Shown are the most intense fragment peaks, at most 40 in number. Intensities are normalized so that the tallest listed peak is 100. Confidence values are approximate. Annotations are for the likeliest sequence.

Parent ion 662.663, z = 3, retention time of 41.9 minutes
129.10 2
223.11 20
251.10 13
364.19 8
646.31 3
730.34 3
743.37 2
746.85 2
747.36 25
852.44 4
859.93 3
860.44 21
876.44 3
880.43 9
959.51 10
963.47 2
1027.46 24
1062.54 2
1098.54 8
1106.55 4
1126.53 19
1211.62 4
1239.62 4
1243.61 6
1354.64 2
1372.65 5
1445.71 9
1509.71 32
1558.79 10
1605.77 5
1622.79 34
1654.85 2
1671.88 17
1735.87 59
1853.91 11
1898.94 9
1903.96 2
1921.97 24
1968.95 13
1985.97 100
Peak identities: {"223.11": "a2", "251.10": "b2", "364.19": "b3", "646.31": "y5", "730.34": "y6-17", "743.37": "b6", "746.85": "y12-17^2", "747.36": "y6", "852.44": "a7", "859.93": "y14-17^2", "860.44": "y7", "880.43": "b7", "959.51": "y8", "963.47": "b8-64", "1027.46": "b8", "1062.54": "b9-64", "1098.54": "a9", "1106.55": "y9", "1126.53": "b9", "1211.62": "a10", "1239.62": "b10", "1243.61": "y10", "1354.64": "y11-18", "1372.65": "y11", "1445.71": "y12-64", "1509.71": "y12", "1558.79": "y13-64", "1605.77": "y13-17", "1622.79": "y13", "1671.88": "y14-64", "1735.87": "y14", "1853.91": "b15", "1898.94": "y15", "1985.97": "prec"}
Candidate: SYLIHEHM[+15.9949]VITDRIEN (secure, 99%)
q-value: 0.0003; Organism: Bos taurus; Neutral mass: 1984.967 Da; Residues whose order the peaks leave open: D12-E15

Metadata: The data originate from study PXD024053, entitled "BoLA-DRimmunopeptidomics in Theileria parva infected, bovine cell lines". Material from Bos taurus was analysed. Protease digestion: not performed.